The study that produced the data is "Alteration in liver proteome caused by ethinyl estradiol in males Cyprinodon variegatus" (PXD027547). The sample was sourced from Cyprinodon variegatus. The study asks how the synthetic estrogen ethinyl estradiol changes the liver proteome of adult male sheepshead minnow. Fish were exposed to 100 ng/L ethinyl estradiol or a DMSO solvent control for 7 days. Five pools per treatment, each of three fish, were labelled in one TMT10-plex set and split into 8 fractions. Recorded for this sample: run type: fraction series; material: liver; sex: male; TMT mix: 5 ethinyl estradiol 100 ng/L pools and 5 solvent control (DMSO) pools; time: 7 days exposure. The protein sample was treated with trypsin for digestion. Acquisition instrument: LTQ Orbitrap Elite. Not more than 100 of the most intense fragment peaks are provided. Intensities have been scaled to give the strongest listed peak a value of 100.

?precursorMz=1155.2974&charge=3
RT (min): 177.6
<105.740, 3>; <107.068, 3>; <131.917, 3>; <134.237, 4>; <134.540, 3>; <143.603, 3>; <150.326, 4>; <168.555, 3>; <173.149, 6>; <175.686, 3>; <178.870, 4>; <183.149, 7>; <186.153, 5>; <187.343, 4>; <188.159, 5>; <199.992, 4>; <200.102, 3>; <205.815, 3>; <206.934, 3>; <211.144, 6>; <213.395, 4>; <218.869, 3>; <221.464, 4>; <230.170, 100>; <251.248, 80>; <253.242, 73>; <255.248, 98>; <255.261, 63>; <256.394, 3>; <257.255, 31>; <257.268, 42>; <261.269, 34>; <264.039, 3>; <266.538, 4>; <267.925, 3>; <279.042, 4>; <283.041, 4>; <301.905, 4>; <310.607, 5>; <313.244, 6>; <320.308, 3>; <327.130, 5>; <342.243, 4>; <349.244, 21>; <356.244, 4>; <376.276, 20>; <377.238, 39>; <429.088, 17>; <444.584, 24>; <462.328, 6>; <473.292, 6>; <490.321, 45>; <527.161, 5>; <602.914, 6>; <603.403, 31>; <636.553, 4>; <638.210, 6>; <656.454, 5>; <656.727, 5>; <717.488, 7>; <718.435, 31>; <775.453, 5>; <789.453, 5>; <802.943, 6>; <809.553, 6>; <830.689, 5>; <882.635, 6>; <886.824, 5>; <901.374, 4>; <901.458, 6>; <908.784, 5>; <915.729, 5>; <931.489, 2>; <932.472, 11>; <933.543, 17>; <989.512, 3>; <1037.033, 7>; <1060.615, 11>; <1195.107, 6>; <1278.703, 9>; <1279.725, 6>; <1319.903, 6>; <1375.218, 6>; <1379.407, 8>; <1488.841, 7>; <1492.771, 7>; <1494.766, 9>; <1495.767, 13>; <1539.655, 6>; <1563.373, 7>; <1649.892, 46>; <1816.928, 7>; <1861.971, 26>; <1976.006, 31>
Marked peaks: 376.276 y1 +K[TMT6plex] | 1060.615 y7 | 1488.841 y11 | 377.238 b1 +[TMT6plex]-F | 490.321 b2 +I | 603.403 b3 +I | 718.435 b4 +D | 775.453 b5 +G | 1649.892 b10 | 1861.971 b12 +PD | 931.489 b12^2 | 1976.006 b13 +N | 1037.033 b14^2 +P | 473.292 y2-17 | 349.244 a1 | 462.328 a2 | 327.130 int(PDN) | 230.170 cleaved tag
Proposed peptide: [TMT6plex]-FIIDGWSEK[TMT6plex]DPDNPIFAQSELLNK[TMT6plex] (prob. 0.99)
Formula: C151[13C]12H250N33[15N]3O46; Calculated monoisotopic mass: 3462.8644 Da; Error: +1.7 ppm; Bonds covered: 11 of 23; Protein match: Hydroxyacyl-coenzyme A dehydrogenase, mitochondrial (A0A3Q2DM26); Position in protein: 267-290; Taxon: Cyprinodon variegatus; Measured neutral mass: 3462.870 Da; Residues the ladder does not order: W6-D10, P11-D12, I15-A17, Q18-N23